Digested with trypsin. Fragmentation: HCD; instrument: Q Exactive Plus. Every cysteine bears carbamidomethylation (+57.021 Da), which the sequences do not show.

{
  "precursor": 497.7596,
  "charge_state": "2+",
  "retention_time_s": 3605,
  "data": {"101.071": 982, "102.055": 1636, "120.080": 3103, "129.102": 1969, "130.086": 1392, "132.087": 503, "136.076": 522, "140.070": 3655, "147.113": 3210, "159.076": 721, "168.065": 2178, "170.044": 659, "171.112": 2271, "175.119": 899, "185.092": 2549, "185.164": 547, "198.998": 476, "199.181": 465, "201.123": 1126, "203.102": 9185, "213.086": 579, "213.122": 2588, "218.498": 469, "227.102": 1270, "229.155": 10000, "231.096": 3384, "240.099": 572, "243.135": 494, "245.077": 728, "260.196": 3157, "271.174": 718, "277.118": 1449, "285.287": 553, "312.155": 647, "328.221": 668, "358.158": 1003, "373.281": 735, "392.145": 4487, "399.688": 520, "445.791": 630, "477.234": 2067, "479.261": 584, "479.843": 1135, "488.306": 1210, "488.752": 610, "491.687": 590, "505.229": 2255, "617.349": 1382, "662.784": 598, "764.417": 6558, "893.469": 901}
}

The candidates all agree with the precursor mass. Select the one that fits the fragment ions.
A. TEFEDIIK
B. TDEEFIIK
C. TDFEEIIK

It is A, TEFEDIIK. b and y ions with a match: 7 for A, 4 for B and 4 for C.

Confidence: 99%
Fragment matches: {"203.102": "a_2", "764.417": "y_6", "392.145": "int. FED", "231.096": "b_2", "147.113": "y_1", "260.196": "y_2", "120.080": "F immonium", "505.229": "int. FEDI", "129.102": "y_1-H2O", "102.055": "E immonium", "130.086": "y_1-NH3", "617.349": "y_5", "488.306": "y_4", "358.158": "int. EDI", "373.281": "y_3", "488.752": "prec-H2O++", "213.086": "b_2-H2O"}